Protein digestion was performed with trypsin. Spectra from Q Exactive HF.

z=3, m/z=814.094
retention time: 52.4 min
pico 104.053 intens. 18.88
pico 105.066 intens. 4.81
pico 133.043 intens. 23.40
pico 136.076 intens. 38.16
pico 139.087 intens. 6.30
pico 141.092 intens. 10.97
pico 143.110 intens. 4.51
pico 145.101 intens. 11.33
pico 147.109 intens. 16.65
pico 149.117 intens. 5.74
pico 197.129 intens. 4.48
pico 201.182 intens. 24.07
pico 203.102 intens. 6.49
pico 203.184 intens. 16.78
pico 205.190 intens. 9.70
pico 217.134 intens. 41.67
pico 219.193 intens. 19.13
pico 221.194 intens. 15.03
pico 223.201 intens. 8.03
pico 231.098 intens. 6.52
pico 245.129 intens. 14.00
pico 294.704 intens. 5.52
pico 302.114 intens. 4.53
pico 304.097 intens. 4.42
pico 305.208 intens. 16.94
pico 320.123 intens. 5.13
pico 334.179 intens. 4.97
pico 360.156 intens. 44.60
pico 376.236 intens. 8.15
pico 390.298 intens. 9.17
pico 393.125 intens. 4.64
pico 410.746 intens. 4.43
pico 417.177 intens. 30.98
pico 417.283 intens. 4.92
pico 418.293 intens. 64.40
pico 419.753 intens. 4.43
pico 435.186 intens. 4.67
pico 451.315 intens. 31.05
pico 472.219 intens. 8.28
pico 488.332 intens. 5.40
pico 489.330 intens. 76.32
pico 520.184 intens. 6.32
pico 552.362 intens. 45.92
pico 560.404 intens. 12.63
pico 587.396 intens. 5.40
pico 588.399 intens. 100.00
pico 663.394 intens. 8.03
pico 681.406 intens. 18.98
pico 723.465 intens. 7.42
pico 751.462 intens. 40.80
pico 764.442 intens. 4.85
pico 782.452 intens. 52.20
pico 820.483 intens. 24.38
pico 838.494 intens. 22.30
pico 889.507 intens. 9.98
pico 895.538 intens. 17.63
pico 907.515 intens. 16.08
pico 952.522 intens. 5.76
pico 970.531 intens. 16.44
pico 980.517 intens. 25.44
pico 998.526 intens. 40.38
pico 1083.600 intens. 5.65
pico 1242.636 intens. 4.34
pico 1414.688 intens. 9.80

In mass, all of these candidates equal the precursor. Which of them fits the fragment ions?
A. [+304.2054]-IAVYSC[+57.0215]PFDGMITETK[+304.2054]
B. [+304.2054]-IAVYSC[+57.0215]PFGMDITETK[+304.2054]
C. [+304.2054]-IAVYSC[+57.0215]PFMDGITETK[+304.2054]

A, [+304.2054]-IAVYSC[+57.0215]PFDGMITETK[+304.2054].

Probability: 99%
Peak assignments: 104.053: imm M, 133.043: imm C(cam), 136.076: imm Y, 203.102: internal TE-CO, 217.134: internal PF-CO, 231.098: internal TE, 245.129: internal PF, 305.208: intact tag, 320.123: internal FDG, 360.156: internal PFD, 390.298: a1, 417.177: internal PFDG, 418.293: b1, 451.315: y1, 489.330: b2, 520.184: internal C[+57.0215]PFD, 552.362: y2, 560.404: a3, 588.399: b3, 663.394: y3-H2O, 681.406: y3, 723.465: a4, 751.462: b4, 764.442: y4-H2O, 782.452: y4, 820.483: b5-H2O, 838.494: b5, 895.538: y5, 970.531: a6, 980.517: b6-H2O, 998.526: b6, 1083.600: y7, 1242.636: b8, 1414.688: b10